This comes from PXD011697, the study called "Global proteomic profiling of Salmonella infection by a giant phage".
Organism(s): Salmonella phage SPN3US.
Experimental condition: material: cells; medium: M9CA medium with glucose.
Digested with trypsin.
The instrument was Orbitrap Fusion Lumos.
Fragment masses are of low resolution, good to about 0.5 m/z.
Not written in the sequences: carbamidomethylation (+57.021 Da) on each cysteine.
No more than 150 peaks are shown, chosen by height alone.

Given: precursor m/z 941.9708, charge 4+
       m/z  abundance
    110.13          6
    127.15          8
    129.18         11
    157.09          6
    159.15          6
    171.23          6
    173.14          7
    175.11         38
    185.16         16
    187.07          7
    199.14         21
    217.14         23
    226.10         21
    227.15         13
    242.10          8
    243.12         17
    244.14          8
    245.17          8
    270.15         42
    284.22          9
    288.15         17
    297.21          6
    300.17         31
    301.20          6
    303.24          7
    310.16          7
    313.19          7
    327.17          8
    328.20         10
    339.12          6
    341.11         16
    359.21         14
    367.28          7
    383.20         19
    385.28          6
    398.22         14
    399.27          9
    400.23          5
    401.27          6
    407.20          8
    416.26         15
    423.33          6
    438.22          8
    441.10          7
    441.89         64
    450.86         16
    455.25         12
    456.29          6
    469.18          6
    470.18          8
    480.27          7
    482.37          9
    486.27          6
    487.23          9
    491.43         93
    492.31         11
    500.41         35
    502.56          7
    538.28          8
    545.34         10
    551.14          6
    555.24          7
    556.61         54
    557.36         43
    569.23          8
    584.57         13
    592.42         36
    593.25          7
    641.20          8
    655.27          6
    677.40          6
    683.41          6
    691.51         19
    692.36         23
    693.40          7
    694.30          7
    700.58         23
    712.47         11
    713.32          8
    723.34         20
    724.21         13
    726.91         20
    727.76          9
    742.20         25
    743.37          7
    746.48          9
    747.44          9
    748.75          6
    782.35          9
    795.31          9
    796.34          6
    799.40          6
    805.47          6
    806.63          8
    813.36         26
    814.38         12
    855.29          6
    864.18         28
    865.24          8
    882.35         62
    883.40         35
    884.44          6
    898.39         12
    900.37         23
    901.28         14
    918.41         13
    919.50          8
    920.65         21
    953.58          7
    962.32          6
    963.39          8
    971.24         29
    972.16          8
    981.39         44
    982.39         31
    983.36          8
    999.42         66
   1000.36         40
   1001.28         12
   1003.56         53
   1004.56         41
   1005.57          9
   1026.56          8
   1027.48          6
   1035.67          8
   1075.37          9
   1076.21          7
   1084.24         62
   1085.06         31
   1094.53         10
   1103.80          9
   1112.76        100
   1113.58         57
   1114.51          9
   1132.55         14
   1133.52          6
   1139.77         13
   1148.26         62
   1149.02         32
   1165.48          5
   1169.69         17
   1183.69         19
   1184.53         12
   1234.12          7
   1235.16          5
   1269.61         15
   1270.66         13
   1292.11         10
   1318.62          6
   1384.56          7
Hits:
* TPQAGTGEASVIADTAAGPETLNVEDHEPTLFELKR, firm
Modifications: none | Chemical formula: C162H258N44O59 | Calculated mass: 3763.8541 Da | Error: +0.0 ppm | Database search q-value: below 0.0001 | Protein match: Uncharacterized protein (SPN3US_0243, G5DEY6) | Position in protein: 66-101 | Neutral mass: 3763.854 Da
Fragment ions: 175.11 y1 +R, 303.24 y2 +K, 416.26 y3 +L, 545.34 y4 +E, 692.36 y5 +F, 805.47 y6 +L, 1003.56 y8 +PT, 1132.55 y9 +E, 1269.61 y10 +H, 1384.56 y11 +D, 864.18 y14++ +NVE, 920.65 y15++ +L, 971.24 y16++ +T, 1035.67 y17++ +E, 1084.24 y18++ +P, 723.34 y18+++, 1112.76 y19++ +G, 1148.26 y20++ +A, 1234.12 y22++ +TA, 1292.11 y23++ +D, 199.14 b2 +TP, 327.17 b3 +Q, 398.22 b4 +A, 455.25 b5 +G, 813.36 b9, 900.37 b10 +S, 999.42 b11 +V, 500.41 b11++, 157.09 y1-H2O, 310.16 b3-NH3, 438.22 b5-NH3, 538.28 b6-H2O, 795.31 b9-H2O, 882.35 b10-H2O, 981.39 b11-H2O, 1094.53 b12-H2O, 1165.48 b13-H2O, 742.20 b8 or y19+++, 1183.69 y21++ or b13, 110.13 imm H, 693.40 y5 13C, 814.38 b9 13C, 883.40 b10-H2O 13C, 901.28 b10 13C, 982.39 b11-H2O 13C, 1000.36 b11 13C, 1004.56 y8 13C, 1133.52 y9 13C, 1270.66 y10 13C